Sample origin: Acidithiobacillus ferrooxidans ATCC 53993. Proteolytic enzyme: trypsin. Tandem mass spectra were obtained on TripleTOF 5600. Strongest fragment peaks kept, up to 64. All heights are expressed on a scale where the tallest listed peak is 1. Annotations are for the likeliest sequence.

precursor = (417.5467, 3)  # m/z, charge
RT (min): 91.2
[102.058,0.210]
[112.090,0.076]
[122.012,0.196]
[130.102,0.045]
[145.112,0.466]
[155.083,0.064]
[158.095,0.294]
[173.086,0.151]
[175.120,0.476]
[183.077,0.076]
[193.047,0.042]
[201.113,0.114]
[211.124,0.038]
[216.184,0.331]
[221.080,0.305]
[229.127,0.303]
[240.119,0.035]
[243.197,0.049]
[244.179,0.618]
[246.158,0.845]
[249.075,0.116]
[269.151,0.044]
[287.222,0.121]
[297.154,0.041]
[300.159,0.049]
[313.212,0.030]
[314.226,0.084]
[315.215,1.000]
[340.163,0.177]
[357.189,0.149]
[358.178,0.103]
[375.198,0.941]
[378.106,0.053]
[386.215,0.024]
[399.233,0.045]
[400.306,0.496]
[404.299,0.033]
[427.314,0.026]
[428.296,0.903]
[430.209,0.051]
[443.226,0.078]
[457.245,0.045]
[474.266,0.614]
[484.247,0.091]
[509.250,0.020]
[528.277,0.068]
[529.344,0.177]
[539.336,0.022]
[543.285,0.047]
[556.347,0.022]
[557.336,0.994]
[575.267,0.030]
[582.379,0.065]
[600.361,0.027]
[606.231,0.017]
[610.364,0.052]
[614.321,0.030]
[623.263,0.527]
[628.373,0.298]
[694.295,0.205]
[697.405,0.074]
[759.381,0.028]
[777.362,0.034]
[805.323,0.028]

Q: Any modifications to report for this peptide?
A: Yes, the peptide has an iTRAQ 4-plex tag on the N-terminus and methylthio (MMTS) blocking on C6.

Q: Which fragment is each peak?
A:
- 175.120: y1 +R
- 246.158: y2 +A
- 375.198: y3 +E
- 474.266: y4 +V
- 623.263: y5 +C(mmts)
- 694.295: y6 +A
- 244.179: b1 +(itraq4)-V
- 315.215: b2 +A
- 428.296: b3 +L
- 557.336: b4 +E
- 628.373: b5 +A
- 777.362: b6 +C(mmts)
- 158.095: y1-NH3
- 229.127: y2-NH3
- 357.189: y3-H2O
- 358.178: y3-NH3
- 457.245: y4-NH3
- 606.231: y5-NH3
- 805.323: y7-H2O
- 539.336: b4-H2O
- 610.364: b5-H2O
- 216.184: a1
- 287.222: a2
- 400.306: a3
- 529.344: a4

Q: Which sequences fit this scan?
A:
1. (itraq4)-VALEAC(mmts)VEAR - 99%